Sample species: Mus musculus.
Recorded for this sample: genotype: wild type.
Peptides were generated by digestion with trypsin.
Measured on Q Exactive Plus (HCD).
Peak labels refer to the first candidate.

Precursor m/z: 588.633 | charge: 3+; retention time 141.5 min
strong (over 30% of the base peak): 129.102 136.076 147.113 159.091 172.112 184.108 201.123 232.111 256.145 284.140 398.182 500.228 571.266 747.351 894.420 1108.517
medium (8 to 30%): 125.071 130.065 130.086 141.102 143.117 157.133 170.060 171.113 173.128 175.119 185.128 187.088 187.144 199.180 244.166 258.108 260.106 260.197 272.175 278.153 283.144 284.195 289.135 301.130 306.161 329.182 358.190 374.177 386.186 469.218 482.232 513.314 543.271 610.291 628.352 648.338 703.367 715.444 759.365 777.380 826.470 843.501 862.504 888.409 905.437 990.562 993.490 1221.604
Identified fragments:
136.076  imm(Y)
175.119  y1
232.111  a2
260.106  b2
284.195  internal VAL
374.177  y6^2+
482.232  y4
610.291  y5
703.367  y12^2+
747.351  y6
894.420  y7
993.490  y8
1108.517  y9
1221.604  y10
Top candidate: (cam)-AMVALIDVFHQYSGR
Certainty: 0.55
Alternatives: AM(cam)VALIDVFHQYSGR (prob. 0.10)
These differ only in where the modification sits.
Neutral mass: 1762.877 Da